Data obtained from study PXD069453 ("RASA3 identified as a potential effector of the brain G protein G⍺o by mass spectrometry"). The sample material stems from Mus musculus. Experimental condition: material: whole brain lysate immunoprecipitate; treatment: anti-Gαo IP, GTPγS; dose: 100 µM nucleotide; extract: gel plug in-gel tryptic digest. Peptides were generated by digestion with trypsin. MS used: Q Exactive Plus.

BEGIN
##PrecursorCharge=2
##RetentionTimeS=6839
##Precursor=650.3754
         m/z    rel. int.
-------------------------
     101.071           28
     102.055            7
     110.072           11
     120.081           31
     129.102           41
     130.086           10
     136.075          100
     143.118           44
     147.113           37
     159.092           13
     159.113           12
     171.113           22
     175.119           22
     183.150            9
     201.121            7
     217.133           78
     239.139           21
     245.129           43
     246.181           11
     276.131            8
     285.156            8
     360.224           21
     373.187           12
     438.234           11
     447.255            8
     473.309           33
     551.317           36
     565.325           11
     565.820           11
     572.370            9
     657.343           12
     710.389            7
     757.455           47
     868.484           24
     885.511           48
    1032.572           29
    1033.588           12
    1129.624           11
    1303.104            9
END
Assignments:
147.113 → y1 +K
246.181 → y2 +V
360.224 → y3 +N
473.309 → y4 +L
572.370 → y5 +V
757.455 → y7 +NA
885.511 → y8 +Q
1032.572 → y9 +F
1129.624 → y10 +P
565.325 → y10^2+
171.113 → b2 +AV
657.343 → b6
129.102 → y1-H2O
130.086 → y1-NH3
868.484 → y8-NH3
143.118 → a2
217.133 → internal-PF-CO
245.129 → internal-PF
276.131 → internal-FQ
285.156 → internal-NAV
373.187 → internal-PFQ
101.071 → imm. Q
120.081 → imm. F
Candidates, best first:
1. AVPFQNAVLNVK | almost certain
PTMs: none
Calculated monoisotopic mass: 1298.7347 Da
Taxon: Mus musculus
Measured neutral mass: 1298.736 Da